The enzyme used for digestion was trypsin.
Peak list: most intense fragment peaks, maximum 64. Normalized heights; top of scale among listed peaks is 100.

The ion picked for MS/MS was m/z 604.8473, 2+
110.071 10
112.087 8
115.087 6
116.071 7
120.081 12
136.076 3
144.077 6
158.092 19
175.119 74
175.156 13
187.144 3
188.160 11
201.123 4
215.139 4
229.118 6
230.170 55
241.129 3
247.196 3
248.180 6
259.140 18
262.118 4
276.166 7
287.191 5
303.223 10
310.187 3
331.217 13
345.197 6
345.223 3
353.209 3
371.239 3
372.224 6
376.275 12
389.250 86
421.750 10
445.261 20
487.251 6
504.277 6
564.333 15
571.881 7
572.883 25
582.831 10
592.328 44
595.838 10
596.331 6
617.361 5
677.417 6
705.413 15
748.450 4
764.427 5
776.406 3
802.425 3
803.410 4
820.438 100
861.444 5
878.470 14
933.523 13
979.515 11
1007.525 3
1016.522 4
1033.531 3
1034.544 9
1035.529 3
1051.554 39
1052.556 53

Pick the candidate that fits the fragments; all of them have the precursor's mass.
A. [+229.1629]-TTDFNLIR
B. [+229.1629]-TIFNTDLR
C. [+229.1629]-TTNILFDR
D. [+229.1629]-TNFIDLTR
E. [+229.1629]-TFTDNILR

D
b and y ion matches: 3 for A, 5 for B, 3 for C, 13 for D and 3 for E.

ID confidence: 99%
Annotated peaks:
820.44 → b5
389.25 → y3
175.12 → y1
230.17 → intact tag
592.33 → b3
445.26 → b2
158.09 → y1-17
259.14 → y2-17
705.41 → b4
564.33 → a3
878.47 → y7
331.22 → b1
933.52 → b6
120.08 → F immonium
303.22 → a1
595.84 → parent-18^2+
112.09 → R-17 immonium
276.17 → y2
596.33 → parent-17^2+
229.12 → int. ID
504.28 → y4
677.42 → a4
372.22 → y3-17
487.25 → y4-17
764.43 → y6
861.44 → y7-17
617.36 → y5
201.12 → int. ID-28
262.12 → int. NF
803.41 → b5-17
215.14 → int. LT
187.14 → int. LT-28
802.43 → b5-18
371.24 → y3-18